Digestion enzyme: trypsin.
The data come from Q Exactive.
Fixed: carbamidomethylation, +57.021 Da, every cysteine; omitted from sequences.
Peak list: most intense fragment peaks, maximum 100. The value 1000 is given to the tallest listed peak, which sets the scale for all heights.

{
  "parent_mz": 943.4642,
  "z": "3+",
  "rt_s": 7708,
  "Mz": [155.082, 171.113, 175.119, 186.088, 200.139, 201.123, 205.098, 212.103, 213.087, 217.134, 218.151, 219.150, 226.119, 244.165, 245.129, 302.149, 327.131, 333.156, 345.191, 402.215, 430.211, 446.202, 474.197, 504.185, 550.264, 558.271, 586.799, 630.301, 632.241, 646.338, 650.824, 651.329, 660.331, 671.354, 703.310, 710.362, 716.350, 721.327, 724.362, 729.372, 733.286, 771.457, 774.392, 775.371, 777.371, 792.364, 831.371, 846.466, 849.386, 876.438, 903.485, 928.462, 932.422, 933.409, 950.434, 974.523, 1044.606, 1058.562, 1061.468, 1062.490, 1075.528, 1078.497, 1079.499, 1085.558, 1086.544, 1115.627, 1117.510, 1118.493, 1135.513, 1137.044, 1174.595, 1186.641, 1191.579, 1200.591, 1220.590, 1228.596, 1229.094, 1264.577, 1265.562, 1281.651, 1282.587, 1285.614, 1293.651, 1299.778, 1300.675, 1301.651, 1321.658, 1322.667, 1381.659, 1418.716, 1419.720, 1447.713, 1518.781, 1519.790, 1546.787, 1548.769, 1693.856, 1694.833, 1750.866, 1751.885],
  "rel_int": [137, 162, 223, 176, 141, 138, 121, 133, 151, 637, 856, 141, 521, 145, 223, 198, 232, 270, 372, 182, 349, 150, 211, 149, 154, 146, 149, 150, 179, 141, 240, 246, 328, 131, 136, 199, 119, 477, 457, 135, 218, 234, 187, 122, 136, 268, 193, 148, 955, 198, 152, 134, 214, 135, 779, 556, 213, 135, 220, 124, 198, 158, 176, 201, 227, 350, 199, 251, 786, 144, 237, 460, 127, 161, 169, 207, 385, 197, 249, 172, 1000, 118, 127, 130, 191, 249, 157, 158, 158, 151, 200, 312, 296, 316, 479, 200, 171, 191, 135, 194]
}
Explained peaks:
ion	m/z
internal GP	155.082
internal GQ	186.088
y2-H2O	200.139
y2-NH3	201.123
internal FG	205.098
internal PD	213.087
internal PF-CO	217.134
y2	218.151
b3	226.119
internal PF	245.129
internal GPF	302.149
internal PDN	327.131
internal FGQ	333.156
a5	402.215
b5	430.211
internal PDNF	474.197
internal GNNW[Dioxidation]	504.185
y4	550.264
b6	558.271
b12^2	650.824
b12^2 M+1	651.329
b7	671.354
y6	721.327
b13^2	724.362
y7	792.364
y8	849.386
y9-H2O	932.422
y9-NH3	933.409
y9	950.434
b9	974.523
y10-NH3	1061.468
y10	1078.497
y19^2	1079.499
y11-H2O	1117.510
y11-NH3	1118.493
y11	1135.513
y21-NH3^2	1191.579
y22^2	1228.596
y22^2 M+1	1229.094
y12-H2O	1264.577
y12-NH3	1265.562
y12	1282.587
y13	1381.659
a13	1419.720
b13	1447.713
a14	1518.781
a14 M+1	1519.790
b14	1546.787
b15	1693.856
b16	1750.866
Likeliest peptide: AGPFGQLFRPDNFVFGQTGAGNNW[Dioxidation]AK (confidence 0.85); other (confidence 0.15)
Mods: dioxidation on W24
Backbone bonds with an ion: 17 of 25
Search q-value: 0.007
Precursor neutral mass: 2827.371 Da
Order not shown by the fragments: A1-P3, F8-R9, P10-N12, G21-N22, N23-W24, A25-K26